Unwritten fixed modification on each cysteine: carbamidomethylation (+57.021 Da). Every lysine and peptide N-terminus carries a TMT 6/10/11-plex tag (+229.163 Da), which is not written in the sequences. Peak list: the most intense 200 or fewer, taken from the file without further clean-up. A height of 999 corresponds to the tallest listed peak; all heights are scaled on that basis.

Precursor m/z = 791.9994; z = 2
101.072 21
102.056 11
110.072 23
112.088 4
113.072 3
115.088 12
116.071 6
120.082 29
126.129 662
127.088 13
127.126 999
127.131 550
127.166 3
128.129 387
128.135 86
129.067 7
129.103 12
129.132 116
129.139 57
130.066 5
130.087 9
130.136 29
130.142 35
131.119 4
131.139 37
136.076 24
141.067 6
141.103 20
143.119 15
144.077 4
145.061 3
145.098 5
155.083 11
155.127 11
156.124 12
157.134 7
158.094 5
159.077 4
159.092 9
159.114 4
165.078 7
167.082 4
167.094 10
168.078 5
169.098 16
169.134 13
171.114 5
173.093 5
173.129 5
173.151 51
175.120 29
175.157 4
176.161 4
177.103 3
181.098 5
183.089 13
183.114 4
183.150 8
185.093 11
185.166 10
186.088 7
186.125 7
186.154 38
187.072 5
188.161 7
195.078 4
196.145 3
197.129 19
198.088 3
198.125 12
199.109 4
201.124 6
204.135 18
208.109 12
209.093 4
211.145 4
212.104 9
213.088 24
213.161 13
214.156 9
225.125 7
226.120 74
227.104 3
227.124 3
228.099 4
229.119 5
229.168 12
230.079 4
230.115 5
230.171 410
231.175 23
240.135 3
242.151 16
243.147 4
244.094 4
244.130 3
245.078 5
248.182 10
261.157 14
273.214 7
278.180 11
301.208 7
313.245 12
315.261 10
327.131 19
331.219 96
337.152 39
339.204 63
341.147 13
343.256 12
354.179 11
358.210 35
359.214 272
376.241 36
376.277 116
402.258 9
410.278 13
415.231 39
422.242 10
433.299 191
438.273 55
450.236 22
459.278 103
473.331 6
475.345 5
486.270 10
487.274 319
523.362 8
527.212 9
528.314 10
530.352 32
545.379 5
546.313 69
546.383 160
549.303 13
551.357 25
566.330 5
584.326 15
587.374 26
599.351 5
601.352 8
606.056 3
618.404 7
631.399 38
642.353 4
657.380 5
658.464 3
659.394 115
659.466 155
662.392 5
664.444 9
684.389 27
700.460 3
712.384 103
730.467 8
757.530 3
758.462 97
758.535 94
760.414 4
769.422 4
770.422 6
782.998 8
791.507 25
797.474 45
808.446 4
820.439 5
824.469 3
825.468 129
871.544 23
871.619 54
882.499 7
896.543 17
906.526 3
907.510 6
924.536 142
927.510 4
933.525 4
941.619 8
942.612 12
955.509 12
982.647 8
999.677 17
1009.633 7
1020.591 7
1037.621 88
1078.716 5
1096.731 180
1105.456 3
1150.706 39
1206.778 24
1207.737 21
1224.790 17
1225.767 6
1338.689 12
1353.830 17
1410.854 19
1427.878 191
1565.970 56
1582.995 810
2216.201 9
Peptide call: EQPQLVILGK, probability 99%
PTMs: only the fixed ones | Elemental formula: C67[13C]8H129N15[15N]2O19 | Calculated mass: 1581.9860 Da | Precursor error: -1.1 ppm | Bond coverage: 9 of 9 | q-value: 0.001 | From protein: Electron transfer flavoprotein subunit beta (fixA, Q0KDG0) | Position in protein: 108-117 | Protein's organism: Cupriavidus necator | Order not shown by the fragments: none
Explained peaks: 376.28 y1, 433.30 y2, 546.38 y3, 659.47 y4, 758.54 y5, 871.62 y6, 999.68 y7, 1096.73 y8, 1224.79 y9, 359.21 b1, 487.27 b2, 584.33 b3, 712.38 b4, 825.47 b5, 924.54 b6, 1037.62 b7, 1150.71 b8, 1207.74 b9, 982.65 y7-NH3, 808.45 b5-NH3, 906.53 b6-H2O, 907.51 b6-NH3, 1020.59 b7-NH3, 331.22 a1, 459.28 a2, 684.39 a4, 797.47 a5, 896.54 a6, 1009.63 a7, 783.00 precursor-H2O++, 1583.00 precursor, 143.12 LG-CO internal, 171.11 LG internal, 185.17 LV-CO internal, 198.13 QP-CO internal, 213.16 LV internal, 214.16 QL-CO internal, 226.12 QP internal, 242.15 QL internal, 339.20 PQL internal, 354.18 QPQ internal, 438.27 PQLV internal, 551.36 PQLVI internal, 664.44 PQLVIL internal, 101.07 Q immonium, 102.06 E immonium, 230.17 cleaved tag, 126.13 reporter, 127.13 reporter, 127.13 reporter, 128.13 reporter, 128.14 reporter, 129.13 reporter, 129.14 reporter, 130.14 reporter, 130.14 reporter, 131.14 reporter, 227.12 QP internal isotope, 231.18 cleaved tag isotope

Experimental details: organism=Cupriavidus necator H16. Experimental condition: strain: H16; material: cells. Enzymatic digestion was performed using trypsin. Instrument: Q Exactive. Multiply charged fragments may be listed at their singly charged m/z, since the data were charge-deconvoluted.